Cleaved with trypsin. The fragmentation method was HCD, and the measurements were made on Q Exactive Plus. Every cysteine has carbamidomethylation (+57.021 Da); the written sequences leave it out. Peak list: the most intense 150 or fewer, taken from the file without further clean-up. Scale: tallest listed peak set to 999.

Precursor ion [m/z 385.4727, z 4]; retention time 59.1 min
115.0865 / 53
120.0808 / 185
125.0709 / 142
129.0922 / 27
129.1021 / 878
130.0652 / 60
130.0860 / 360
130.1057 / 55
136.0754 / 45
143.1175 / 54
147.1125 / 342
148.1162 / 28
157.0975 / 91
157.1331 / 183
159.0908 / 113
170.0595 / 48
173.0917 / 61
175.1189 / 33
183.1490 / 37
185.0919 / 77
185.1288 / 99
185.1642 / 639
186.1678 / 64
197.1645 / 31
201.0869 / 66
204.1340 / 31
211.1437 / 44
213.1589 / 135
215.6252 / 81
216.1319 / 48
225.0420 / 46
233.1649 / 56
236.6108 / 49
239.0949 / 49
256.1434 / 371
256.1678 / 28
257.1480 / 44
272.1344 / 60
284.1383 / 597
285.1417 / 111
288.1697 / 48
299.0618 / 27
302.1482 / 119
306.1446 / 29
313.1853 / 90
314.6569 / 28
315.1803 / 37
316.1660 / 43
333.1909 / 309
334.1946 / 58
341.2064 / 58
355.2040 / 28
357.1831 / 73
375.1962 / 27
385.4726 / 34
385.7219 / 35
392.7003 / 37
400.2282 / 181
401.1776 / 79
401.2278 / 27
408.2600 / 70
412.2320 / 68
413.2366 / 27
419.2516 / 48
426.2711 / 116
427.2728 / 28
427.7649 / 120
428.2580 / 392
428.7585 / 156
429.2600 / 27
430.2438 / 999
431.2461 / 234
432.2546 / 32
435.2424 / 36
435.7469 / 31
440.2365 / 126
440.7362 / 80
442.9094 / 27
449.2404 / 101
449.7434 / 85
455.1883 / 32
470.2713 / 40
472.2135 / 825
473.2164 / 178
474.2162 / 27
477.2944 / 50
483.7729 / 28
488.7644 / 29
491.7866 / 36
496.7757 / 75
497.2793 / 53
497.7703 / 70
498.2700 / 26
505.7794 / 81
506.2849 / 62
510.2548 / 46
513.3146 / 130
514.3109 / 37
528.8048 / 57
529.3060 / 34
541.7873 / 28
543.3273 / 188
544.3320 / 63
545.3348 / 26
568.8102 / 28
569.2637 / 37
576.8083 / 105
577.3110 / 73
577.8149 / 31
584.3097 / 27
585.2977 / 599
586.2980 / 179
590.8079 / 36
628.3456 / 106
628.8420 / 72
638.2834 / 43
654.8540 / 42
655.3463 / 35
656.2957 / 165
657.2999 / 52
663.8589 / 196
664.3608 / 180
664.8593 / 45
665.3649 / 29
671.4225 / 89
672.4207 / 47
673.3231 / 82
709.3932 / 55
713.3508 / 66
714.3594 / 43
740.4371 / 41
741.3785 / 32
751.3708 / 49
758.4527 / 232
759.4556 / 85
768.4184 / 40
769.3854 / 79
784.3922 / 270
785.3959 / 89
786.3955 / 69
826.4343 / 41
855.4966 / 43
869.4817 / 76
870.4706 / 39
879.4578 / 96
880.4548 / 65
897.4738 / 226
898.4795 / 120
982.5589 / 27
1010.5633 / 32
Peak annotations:
147.1125 y1 +K
333.1909 y2 +W
430.2438 y3 +P
215.6252 y3 2+
543.3273 y4 +L
671.4225 y5 +K
758.4527 y6 +S
428.2580 y7 2+ +P
628.3456 y10 2+ +ERD
663.8589 y11 2+ +A
442.9094 y11 3+
213.1589 b2 +VL
129.1021 y1-H2O
130.0860 y1-NH3
315.1803 y2-H2O
316.1660 y2-NH3
412.2320 y3-H2O
740.4371 y6-H2O
419.2516 y7-H2O 2+
654.8540 y11-H2O 2+
655.3463 y11-NH3 2+
185.1642 a2
385.4726 precursor 4+
313.1853 int. PSK
401.1776 int. ERD
426.2711 int. PSKL
470.2713 int. LAER
472.2135 int. AERD
159.0908 immonium W
130.1057 y1-H2O iso1
148.1162 y1 iso1
186.1678 a2 iso1
334.1946 y2 iso1
385.7219 precursor 4+ iso1
413.2366 y3-H2O iso1
427.2728 int. PSKL iso1
428.7585 y7 2+ iso1
429.2600 y7 2+ iso2
431.2461 y3 iso1
473.2164 int. AERD iso1
474.2162 int. AERD iso2
544.3320 y4 iso1
545.3348 y4 iso2
628.8420 y10 2+ iso1
664.3608 y11 2+ iso1
664.8593 y11 2+ iso2
665.3649 y11 2+ iso3
672.4207 y5 iso1
759.4556 y6 iso1
Interpretation: VLAERDPSKLPWK
Confidence in the match: 99%
Cleavages seen: 9 of 12 | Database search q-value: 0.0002